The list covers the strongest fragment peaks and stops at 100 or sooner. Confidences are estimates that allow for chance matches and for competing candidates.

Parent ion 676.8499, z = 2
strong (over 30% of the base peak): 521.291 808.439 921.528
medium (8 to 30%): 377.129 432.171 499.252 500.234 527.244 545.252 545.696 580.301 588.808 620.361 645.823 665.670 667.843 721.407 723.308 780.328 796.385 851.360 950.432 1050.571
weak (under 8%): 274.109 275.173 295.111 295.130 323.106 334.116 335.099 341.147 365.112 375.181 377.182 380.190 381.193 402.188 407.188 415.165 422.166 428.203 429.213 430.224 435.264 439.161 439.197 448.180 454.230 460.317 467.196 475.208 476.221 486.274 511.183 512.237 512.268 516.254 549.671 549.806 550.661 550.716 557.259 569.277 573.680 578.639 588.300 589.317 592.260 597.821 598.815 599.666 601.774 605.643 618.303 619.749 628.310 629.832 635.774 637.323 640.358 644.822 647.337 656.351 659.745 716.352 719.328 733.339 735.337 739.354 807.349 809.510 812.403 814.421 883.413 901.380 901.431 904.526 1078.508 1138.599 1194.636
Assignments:
y5 521.29
y6 620.36
y7 721.41
y8 808.44
y9 921.53
y10 1050.57
y12 1194.64
y12++ 597.82
b5 432.17
b6 545.25
b8 733.34
y12-H2O++ 588.81
b6-H2O 527.24
b10-H2O 901.43
prec-H2O++ 667.84
Potential peptides:
- GTGSELSTVSSVTK, 0.99
PTMs: none; Monoisotopic mass: 1351.6831 Da; Matched intensity: 41%; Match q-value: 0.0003; Observed mass: 1351.685 Da

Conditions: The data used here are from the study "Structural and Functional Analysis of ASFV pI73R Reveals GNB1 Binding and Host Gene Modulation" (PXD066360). Source organism: Sus scrofa domesticus. Recorded for this sample: strain: WSL (wild boar lung cell line); material: cells; genotype: overexpression of ASFV pI73R-GFP. Digestion enzyme: trypsin. Instrument = timsTOF Pro.